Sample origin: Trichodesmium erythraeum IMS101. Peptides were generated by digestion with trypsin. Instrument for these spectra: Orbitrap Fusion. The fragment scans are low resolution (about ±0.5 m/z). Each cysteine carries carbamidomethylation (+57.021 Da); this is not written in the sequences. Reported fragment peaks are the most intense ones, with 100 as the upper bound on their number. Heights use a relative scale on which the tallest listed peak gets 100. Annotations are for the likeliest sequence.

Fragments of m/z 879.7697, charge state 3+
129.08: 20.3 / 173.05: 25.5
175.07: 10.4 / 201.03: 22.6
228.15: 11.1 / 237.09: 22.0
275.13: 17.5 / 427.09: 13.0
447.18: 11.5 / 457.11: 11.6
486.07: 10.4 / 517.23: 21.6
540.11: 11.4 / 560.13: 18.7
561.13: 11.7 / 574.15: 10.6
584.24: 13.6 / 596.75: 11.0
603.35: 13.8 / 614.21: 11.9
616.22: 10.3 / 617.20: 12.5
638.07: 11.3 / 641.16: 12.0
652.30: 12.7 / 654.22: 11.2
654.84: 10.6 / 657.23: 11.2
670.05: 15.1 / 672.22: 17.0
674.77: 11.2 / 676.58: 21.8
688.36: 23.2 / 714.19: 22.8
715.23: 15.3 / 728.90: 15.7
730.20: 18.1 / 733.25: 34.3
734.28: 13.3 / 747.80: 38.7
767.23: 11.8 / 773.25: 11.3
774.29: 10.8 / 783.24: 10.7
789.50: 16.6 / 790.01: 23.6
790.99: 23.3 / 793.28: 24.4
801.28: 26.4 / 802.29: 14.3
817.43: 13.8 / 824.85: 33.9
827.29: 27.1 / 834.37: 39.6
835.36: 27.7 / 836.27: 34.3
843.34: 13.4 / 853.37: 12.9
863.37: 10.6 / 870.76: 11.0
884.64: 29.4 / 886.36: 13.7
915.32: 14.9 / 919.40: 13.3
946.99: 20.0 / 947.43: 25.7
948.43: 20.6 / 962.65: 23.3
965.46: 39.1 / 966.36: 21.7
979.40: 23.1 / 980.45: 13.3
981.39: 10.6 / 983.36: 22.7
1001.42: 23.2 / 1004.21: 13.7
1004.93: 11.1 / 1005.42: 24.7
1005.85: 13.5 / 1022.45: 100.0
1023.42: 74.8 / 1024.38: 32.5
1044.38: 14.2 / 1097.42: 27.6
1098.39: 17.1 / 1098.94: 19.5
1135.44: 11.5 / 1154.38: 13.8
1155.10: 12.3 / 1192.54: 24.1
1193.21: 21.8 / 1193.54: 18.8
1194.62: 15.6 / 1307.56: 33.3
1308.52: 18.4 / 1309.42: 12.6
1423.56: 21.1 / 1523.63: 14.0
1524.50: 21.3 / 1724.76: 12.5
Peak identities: a2+ (201.03); y2+ (275.13); y4+ (517.23); y11++ (596.75); y12++ (654.22); b6+ (714.19); y6+ (733.25); y6+ isotope (734.28); b7+ (801.28); b7+ isotope (802.29); y7+ (834.37); a8+ (886.36); y17++ (919.40); y8-H2O+ (947.43); y18++ (962.65); y8+ (965.46); y8+ isotope (966.36); b9-H2O+ (983.36); b9+ (1001.42); y9-NH3+ (1005.42); y9+ (1022.45); y9+ isotope (1023.42); y10+ (1135.44); y11+ (1192.54); y12+ (1307.56); y12+ isotope (1308.52); y14+ (1523.63)
Possible identities: {"IDKDNQSISITDN[Deamidated]GIGMTTDEIKK": "98%"}
PTMs: deamidation on N13; Theoretical neutral mass: 2636.2851 Da; Error: +0.8 ppm; Explained intensity: 37%; Cleavages seen: 13 of 23; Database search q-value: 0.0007; Source protein: ATP-binding region, ATPase-like (Tery_4127, Q10X89); Location: 69-92; Organism: Trichodesmium erythraeum; Stretches of unproven order: I1-Q6, I8-S9, T11-D12, T19-D20, E21-I22